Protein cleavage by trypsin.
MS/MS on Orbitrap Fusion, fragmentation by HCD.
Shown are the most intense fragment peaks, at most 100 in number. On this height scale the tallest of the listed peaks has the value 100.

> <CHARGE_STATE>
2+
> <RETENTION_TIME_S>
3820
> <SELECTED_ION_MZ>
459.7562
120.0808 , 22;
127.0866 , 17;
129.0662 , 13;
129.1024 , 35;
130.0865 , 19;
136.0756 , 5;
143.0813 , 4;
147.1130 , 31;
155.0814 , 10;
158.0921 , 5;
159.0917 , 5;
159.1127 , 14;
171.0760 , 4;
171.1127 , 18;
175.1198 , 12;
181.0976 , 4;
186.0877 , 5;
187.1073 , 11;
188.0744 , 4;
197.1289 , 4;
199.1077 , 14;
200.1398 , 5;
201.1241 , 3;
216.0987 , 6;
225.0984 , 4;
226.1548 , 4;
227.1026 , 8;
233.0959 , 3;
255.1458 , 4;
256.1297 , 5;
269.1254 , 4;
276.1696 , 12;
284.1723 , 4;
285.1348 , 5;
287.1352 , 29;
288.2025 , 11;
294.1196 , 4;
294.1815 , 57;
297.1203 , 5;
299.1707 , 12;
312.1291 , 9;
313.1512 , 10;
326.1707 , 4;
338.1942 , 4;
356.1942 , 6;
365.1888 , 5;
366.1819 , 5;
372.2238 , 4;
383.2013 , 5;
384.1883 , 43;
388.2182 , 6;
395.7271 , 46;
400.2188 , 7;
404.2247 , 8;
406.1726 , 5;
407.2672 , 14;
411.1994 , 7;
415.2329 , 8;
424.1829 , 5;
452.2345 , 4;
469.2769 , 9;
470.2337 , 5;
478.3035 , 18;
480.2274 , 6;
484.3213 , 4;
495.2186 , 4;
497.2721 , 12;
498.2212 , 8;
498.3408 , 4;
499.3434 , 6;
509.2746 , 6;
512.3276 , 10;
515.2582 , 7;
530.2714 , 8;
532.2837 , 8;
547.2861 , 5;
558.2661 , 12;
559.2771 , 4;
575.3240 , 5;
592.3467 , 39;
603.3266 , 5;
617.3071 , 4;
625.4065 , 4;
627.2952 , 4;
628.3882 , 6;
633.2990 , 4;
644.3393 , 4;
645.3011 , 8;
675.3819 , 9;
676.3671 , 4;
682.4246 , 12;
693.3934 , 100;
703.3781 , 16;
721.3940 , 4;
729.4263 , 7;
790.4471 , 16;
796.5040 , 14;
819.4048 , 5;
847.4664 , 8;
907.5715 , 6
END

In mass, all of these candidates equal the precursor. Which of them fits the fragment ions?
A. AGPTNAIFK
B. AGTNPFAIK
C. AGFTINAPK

A, which is AGPTNAIFK.

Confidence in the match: 99%
Assigned peaks: 147.1130 -> y1, 294.1815 -> y2, 407.2672 -> y3, 478.3035 -> y4, 592.3467 -> y5, 693.3934 -> y6, 790.4471 -> y7, 395.7271 -> y7^2, 847.4664 -> y8, 129.0662 -> b2, 129.1024 -> y1-H2O, 130.0865 -> y1-NH3, 276.1696 -> y2-H2O, 575.3240 -> y5-NH3, 675.3819 -> y6-H2O, 676.3671 -> y6-NH3, 338.1942 -> y6-H2O^2, 415.2329 -> y8-H2O^2, 424.1829 -> b5-NH3, 495.2186 -> b6-NH3, 256.1297 -> int GPT, 269.1254 -> int TNA-H2O, 287.1352 -> int TNA, 299.1707 -> int NAI, 313.1512 -> int PTN, 384.1883 -> int PTNA, 400.2188 -> int TNAI, 497.2721 -> int PTNAI, 644.3393 -> int PTNAIF, 120.0808 -> Imm-F